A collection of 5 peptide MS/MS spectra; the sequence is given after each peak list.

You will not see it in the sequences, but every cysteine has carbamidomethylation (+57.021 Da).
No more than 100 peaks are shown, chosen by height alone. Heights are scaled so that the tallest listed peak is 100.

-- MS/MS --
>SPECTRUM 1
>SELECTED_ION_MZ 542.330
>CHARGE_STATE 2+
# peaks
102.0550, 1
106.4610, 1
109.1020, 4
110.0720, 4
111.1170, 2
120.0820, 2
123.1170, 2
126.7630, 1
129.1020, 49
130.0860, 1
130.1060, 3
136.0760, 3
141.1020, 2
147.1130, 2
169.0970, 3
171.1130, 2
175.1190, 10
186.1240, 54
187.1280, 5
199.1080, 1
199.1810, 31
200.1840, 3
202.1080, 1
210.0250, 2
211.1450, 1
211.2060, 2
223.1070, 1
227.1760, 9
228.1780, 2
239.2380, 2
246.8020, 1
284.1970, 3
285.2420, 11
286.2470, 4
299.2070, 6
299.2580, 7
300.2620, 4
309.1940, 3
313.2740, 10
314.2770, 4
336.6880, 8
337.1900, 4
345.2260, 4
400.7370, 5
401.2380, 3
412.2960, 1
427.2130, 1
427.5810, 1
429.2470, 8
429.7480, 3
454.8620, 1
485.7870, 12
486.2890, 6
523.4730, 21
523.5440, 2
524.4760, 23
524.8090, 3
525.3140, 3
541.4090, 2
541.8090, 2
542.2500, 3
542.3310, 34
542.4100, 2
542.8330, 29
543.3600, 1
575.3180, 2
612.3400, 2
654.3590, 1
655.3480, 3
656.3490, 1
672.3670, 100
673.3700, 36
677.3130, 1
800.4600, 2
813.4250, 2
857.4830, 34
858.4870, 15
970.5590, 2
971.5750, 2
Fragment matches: 175.1190 y_1 +R | 345.2260 y_3 +VA | 575.3180 y_5 +TE | 672.3670 y_6 +P | 336.6880 y_6²⁺ | 800.4600 y_7 +K | 400.7370 y_7²⁺ | 857.4830 y_8 +G | 429.2470 y_8²⁺ | 970.5590 y_9 +L | 485.7870 y_9²⁺ | 227.1760 b_2 +LL | 284.1970 b_3 +G | 412.2960 b_4 +K | 654.3590 y_6-H2O | 655.3480 y_6-NH3 | 199.1810 a_2 | 542.3310 p²⁺ | 171.1130 internal-LG | 186.1240 internal-GK | 199.1080 internal-PT | 299.2070 internal-LGK | 102.0550 imm(E) | 187.1280 internal-GK iso1 | 200.1840 a_2 iso1 | 228.1780 b_2 iso1 | 337.1900 y_6²⁺ iso1 | 401.2380 y_7²⁺ iso1 | 429.7480 y_8²⁺ iso1 | 486.2890 y_9²⁺ iso1 | 542.8330 p²⁺ iso1 | 656.3490 y_6-NH3 iso1 | 673.3700 y_6 iso1 | 858.4870 y_8 iso1
Sequence: LLGKPTEVAR
Reliability: secure
Close rivals: none close
Share of listed intensity explained: 68%
Bonds covered: 7 of 9
Protein match: SmpA / OmlA family protein (C7S16_1481, A0AAW9D1G9)
Order taken from the database: T6-E7, V8-A9

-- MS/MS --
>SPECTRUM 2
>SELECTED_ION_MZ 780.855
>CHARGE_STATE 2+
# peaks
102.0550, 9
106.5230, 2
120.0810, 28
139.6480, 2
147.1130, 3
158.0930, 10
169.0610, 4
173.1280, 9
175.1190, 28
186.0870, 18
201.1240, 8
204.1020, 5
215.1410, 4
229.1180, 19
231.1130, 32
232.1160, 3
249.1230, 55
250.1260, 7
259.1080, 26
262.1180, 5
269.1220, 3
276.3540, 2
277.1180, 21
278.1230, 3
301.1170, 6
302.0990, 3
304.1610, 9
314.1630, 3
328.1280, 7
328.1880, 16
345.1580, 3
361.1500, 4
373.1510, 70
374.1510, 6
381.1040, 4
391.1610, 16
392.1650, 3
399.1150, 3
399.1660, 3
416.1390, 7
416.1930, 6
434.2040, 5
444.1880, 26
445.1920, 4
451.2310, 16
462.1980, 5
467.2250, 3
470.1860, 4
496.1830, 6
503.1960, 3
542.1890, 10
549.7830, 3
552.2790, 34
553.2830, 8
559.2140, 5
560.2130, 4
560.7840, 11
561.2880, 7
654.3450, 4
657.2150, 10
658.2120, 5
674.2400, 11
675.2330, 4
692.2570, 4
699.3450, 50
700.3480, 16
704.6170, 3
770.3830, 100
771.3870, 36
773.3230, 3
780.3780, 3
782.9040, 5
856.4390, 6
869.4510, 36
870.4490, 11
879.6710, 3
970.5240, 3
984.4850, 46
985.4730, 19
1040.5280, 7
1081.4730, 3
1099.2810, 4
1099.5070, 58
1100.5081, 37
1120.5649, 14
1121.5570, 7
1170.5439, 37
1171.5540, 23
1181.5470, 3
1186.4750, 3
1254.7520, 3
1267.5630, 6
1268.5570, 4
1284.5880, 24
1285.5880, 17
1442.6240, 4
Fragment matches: 175.1190 y_1 +R | 304.1610 y_2 +E | 451.2310 y_3 +F | 552.2790 y_4 +T | 699.3450 y_5 +F | 770.3830 y_6 +A | 869.4510 y_7 +V | 984.4850 y_8 +D | 1099.5070 y_9 +D | 1170.5439 y_10 +A | 1284.5880 y_11 +N | 277.1180 b_2 +EF | 391.1610 b_3 +N | 462.1980 b_4 +A | 692.2570 b_6 +DD | 158.0930 y_1-NH3 | 434.2040 y_3-NH3 | 1267.5630 y_11-NH3 | 259.1080 b_2-H2O | 373.1510 b_3-H2O | 444.1880 b_4-H2O | 559.2140 b_5-H2O | 674.2400 b_6-H2O | 102.0550 a_1 | 249.1230 a_2 | 186.0870 internal-NA | 262.1180 internal-FN | 301.1170 internal-NAD | 302.0990 internal-ADD | 416.1390 internal-NADD | 120.0810 imm(F) | 250.1260 a_2 iso1 | 278.1230 b_2 iso1 | 374.1510 b_3-H2O iso1 | 392.1650 b_3 iso1 | 445.1920 b_4-H2O iso1 | 553.2830 y_4 iso1 | 700.3480 y_5 iso1 | 771.3870 y_6 iso1 | 870.4490 y_7 iso1 | 1100.5081 y_9 iso1 | 1171.5540 y_10 iso1 | 1268.5570 y_11-NH3 iso1 | 1285.5880 y_11 iso1
Sequence: EFNADDVAFTFER
Reliability: secure
Close rivals: none close
Share of listed intensity explained: 75%
Bonds covered: 11 of 12
Protein match: Bacterial extracellular solute-binding, 5 Middle family protein (C7S16_3340, A0AAW9CWI8)
Order taken from the database: E1-F2

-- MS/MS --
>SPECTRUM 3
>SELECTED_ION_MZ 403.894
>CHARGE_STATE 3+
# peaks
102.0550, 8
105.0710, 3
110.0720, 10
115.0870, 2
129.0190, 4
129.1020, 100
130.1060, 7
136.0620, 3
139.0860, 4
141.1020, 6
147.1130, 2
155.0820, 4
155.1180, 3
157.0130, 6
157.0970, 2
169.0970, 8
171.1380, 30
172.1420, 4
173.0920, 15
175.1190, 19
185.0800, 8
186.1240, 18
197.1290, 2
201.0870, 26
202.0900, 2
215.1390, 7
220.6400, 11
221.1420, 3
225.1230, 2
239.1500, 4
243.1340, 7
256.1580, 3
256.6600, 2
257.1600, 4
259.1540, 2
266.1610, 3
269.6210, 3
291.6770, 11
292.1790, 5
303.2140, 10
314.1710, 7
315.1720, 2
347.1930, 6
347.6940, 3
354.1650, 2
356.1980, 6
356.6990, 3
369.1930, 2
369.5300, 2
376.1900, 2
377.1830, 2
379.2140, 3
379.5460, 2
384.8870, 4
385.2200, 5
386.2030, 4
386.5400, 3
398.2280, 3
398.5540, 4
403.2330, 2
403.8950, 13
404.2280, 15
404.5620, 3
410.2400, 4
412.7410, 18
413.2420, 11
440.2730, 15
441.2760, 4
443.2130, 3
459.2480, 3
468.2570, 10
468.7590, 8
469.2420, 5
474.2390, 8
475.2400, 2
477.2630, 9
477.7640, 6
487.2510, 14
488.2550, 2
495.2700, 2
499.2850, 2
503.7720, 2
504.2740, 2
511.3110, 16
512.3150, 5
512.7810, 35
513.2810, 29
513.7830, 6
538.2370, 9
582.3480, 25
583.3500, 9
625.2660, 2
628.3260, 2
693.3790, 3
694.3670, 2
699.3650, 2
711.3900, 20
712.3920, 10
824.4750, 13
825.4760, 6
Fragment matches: 175.1190 y_1 +R | 303.2140 y_2 +K | 440.2730 y_3 +H | 220.6400 y_3²⁺ | 511.3110 y_4 +A | 256.1580 y_4²⁺ | 582.3480 y_5 +A | 291.6770 y_5²⁺ | 711.3900 y_6 +E | 356.1980 y_6²⁺ | 824.4750 y_7 +L | 412.7410 y_7²⁺ | 477.2630 y_8²⁺ +E | 512.7810 y_9²⁺ +A | 384.8870 y_10³⁺ +K | 186.1240 b_2 +GK | 257.1600 b_3 +A | 386.2030 b_4 +E | 499.2850 b_5 +L | 628.3260 b_6 +E | 699.3650 b_7 +A | 693.3790 y_6-H2O | 694.3670 y_6-NH3 | 347.1930 y_6-H2O²⁺ | 468.2570 y_8-H2O²⁺ | 503.7720 y_9-H2O²⁺ | 169.0970 b_2-NH3 | 239.1500 b_3-H2O | 403.8950 p³⁺ | 173.0920 internal-AE-CO | 201.0870 internal-AE | 215.1390 internal-EL-CO | 225.1230 internal-EL-H2O | 243.1340 internal-EL | 266.1610 internal-HK | 314.1710 internal-AEL | 443.2130 internal-AELE | 102.0550 imm(E) | 110.0720 imm(H) | 202.0900 internal-AE iso1 | 221.1420 y_3²⁺ iso1 | 256.6600 y_4²⁺ iso1 | 292.1790 y_5²⁺ iso1 | 315.1720 internal-AEL iso1 | 347.6940 y_6-H2O²⁺ iso1 | 356.6990 y_6²⁺ iso1 | 385.2200 y_10³⁺ iso1 | 404.2280 p³⁺ iso1 | 404.5620 p³⁺ iso2 | 413.2420 y_7²⁺ iso1 | 441.2760 y_3 iso1 | 468.7590 y_8-H2O²⁺ iso1 | 477.7640 y_8²⁺ iso1 | 504.2740 y_9-H2O²⁺ iso1 | 512.3150 y_4 iso1 | 513.2810 y_9²⁺ iso1 | 513.7830 y_9²⁺ iso2 | 583.3500 y_5 iso1 | 712.3920 y_6 iso1 | 825.4760 y_7 iso1
Sequence: GKAELEAAHKR
Reliability: secure
Close rivals: none close
Share of listed intensity explained: 66%
Bonds covered: 10 of 10
Protein match: ATP synthase subunit b (atpF, Q2STE5)
Order taken from the database: none

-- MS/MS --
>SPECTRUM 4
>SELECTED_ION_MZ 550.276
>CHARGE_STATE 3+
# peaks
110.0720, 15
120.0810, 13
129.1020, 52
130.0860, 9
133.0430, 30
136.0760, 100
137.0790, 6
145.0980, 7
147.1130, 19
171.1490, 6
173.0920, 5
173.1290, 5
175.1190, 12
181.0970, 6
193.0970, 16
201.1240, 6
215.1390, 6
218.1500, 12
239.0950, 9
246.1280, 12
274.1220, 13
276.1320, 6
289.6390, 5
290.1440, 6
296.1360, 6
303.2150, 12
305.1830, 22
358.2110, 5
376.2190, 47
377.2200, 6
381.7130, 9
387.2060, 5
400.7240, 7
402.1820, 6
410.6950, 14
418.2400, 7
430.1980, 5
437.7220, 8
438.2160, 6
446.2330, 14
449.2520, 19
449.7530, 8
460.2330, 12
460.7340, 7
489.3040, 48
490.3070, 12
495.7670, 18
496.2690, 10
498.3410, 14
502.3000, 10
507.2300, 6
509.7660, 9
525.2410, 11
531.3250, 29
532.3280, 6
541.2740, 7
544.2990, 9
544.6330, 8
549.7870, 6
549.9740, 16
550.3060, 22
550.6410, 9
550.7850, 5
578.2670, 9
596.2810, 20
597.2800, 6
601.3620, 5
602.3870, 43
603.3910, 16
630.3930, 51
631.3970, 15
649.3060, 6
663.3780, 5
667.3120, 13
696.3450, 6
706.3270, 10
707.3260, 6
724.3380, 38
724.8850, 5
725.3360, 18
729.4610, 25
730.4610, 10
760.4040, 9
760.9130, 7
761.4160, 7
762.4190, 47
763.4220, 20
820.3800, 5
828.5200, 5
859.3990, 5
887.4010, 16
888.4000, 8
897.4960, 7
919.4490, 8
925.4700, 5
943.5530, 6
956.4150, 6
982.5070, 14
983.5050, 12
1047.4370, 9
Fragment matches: 147.1130 y_1 +K | 218.1500 y_2 +A | 305.1830 y_3 +S | 376.2190 y_4 +A | 489.3040 y_5 +I | 602.3870 y_6 +L | 762.4190 y_7 +C | 381.7130 y_7²⁺ | 982.5070 y_9 +GY | 296.1360 b_3 +TGH | 525.2410 b_5 +TQ | 596.2810 b_6 +A | 667.3120 b_7 +A | 724.3380 b_8 +G | 887.4010 b_9 +Y | 1047.4370 b_10 +C | 129.1020 y_1-H2O | 130.0860 y_1-NH3 | 201.1240 y_2-NH3 | 358.2110 y_4-H2O | 507.2300 b_5-H2O | 578.2670 b_6-H2O | 289.6390 b_6-H2O²⁺ | 649.3060 b_7-H2O | 706.3270 b_8-H2O | 696.3450 a_8 | 246.1280 internal-CL-CO | 274.1220 internal-CL | 387.2060 internal-CLI | 110.0720 imm(H) | 133.0430 imm(C(cam)) | 136.0760 imm(Y) | 137.0790 imm(Y) iso1 | 377.2200 y_4 iso1 | 490.3070 y_5 iso1 | 597.2800 b_6 iso1 | 603.3910 y_6 iso1 | 707.3260 b_8-H2O iso1 | 725.3360 b_8 iso1 | 763.4220 y_7 iso1 | 888.4000 b_9 iso1 | 983.5050 y_9 iso1
Sequence: TGHTQAAGYCLIASAK
Reliability: secure
Close rivals: none close
Share of listed intensity explained: 57%
Bonds covered: 12 of 15
Protein match: serine-type D-Ala-D-Ala carboxypeptidase (C7S16_3117, A0AAW9D3A1)
Order taken from the database: T1-H3, T4-Q5

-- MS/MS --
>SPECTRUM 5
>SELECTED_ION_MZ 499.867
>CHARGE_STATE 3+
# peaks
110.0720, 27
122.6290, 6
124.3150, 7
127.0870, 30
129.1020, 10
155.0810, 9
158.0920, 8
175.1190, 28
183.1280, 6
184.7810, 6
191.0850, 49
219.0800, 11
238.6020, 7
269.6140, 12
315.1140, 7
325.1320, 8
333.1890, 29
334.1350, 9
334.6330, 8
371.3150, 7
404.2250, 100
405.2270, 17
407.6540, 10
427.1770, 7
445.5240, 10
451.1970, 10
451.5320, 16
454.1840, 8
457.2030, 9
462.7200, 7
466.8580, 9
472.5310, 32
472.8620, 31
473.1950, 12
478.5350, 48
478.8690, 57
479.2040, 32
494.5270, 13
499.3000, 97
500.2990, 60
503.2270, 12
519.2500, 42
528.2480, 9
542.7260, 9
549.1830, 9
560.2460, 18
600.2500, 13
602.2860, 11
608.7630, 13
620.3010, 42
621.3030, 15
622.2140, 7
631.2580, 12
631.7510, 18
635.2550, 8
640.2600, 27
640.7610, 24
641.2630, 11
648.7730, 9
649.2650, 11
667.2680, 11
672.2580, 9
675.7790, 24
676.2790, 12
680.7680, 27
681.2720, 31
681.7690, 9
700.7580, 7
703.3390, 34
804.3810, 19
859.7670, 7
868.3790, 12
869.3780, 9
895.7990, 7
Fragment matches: 175.1190 y_1 +R | 333.1890 y_3 +GT | 404.2250 y_4 +A | 519.2500 y_5 +D | 620.3010 y_6 +T | 868.3790 y_8 +TM[Oxidation] | 503.2270 y_9²⁺ +H | 560.2460 y_10²⁺ +N | 640.2600 y_11²⁺ +C | 427.1770 y_11³⁺ | 675.7790 y_12²⁺ +A | 219.0800 b_2 +M[Oxidation]A | 158.0920 y_1-NH3 | 602.2860 y_6-H2O | 703.3390 y_7-CH4SO | 804.3810 y_8-CH4SO | 528.2480 y_10-CH4SO²⁺ | 631.2580 y_11-H2O²⁺ | 631.7510 y_11-NH3²⁺ | 667.2680 y_12-NH3²⁺ | 155.0810 b_2-CH4SO | 315.1140 b_3-CH4SO | 191.0850 a_2 | 478.5350 p-CH4SO³⁺ | 110.0720 imm(H) | 405.2270 y_4 iso1 | 478.8690 p-CH4SO³⁺ iso1 | 479.2040 p-CH4SO³⁺ iso2 | 621.3030 y_6 iso1 | 640.7610 y_11²⁺ iso1 | 641.2630 y_11²⁺ iso2 | 676.2790 y_12²⁺ iso1 | 869.3780 y_8 iso1
Sequence: M[Oxidation]ACNHTM[Oxidation]TDAGTR
Reliability: secure
Close rivals: none close
Share of listed intensity explained: 56%
Bonds covered: 10 of 12
Protein match: Molybdopterin synthase sulfur carrier subunit (moaD, A0AAW9D574)
Order taken from the database: T6-M7, G11-T12

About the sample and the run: Organisms in this study: Homo sapiens and Burkholderia thailandensis. The study applies BONCAT labelling (azidonorleucine incorporated through an engineered methionyl-tRNA synthetase, then biotin click chemistry and streptavidin enrichment) to Burkholderia thailandensis. It profiles the bacterial proteome during infection of A549 human lung epithelial cells and compares it with bacterial monoculture in LB. Input lysates and enriched eluates were analysed, with three biological replicates per condition for the quantitative comparison. Digested with trypsin. For these measurements the instrument was Q Exactive.